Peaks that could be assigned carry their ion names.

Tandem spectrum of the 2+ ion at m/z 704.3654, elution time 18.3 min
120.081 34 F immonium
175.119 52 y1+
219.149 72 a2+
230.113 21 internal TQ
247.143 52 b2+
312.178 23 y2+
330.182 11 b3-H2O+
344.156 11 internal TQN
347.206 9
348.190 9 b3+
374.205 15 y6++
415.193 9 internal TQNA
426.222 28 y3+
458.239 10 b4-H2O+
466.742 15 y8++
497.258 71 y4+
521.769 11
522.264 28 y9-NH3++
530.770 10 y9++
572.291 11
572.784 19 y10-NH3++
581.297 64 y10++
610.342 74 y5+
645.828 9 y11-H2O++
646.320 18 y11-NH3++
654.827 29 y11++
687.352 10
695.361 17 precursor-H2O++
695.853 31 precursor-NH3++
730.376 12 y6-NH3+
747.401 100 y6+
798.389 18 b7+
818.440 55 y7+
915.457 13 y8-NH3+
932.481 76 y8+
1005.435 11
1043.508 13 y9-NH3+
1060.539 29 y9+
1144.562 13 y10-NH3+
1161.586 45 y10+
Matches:
1) VFTQNAHLANHR, 0.99
Mods: none
Molecular formula: C61H94N22O17
Calculated monoisotopic mass: 1406.7167 Da
Precursor mass error: -0.3 ppm
Explained intensity: 96%
Bonds covered: 11 of 11

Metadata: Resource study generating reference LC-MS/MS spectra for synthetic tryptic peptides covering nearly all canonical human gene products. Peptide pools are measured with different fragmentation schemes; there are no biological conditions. Sample details: run type: standard. The technique used to fragment the peptides was HCD. The sample consists of synthetic peptides.